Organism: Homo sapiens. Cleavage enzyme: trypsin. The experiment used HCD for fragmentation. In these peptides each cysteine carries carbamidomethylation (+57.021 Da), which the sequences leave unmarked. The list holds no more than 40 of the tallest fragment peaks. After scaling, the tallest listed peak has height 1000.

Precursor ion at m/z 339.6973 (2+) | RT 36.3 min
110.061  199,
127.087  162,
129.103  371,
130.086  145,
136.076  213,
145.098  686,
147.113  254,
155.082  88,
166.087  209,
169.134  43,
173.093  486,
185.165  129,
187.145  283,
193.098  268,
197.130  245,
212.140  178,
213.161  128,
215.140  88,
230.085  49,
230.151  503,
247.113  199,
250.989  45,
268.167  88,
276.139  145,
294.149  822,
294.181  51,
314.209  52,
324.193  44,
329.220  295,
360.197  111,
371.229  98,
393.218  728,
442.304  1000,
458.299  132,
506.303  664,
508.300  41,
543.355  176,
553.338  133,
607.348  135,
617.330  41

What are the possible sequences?
ATLVM[Oxidation]K
Match probability: 99%
Also possible: none

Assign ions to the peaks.
129.103 [y1-H2O], 130.086 [y1-NH3], 145.098 [a2], 147.113 [y1], 155.082 [b2-H2O], 173.093 [b2], 185.165 [int LV-CO], 187.145 [int TL-CO], 197.130 [int TL-H2O], 213.161 [int LV], 215.140 [int TL], 230.151 [y2-CH4SO], 247.113 [int VM[Oxidation]], 268.167 [b3-H2O], 276.139 [y2-H2O], 294.149 [y2], 314.209 [int TLV], 329.220 [y3-CH4SO], 360.197 [int LVM[Oxidation]], 393.218 [y3], 442.304 [y4-CH4SO], 506.303 [y4], 543.355 [y5-CH4SO], 607.348 [y5]

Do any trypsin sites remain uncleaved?
None were missed.

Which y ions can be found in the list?
y1, y2, y3, y4 and y5.

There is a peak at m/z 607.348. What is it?
The ion observed at m/z 607.348 is y5. It represents the last 5 residues (TLVMK), charge 1+.

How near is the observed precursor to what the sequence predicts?
The theoretical m/z is 339.6964, which gives an error of +2.7 ppm.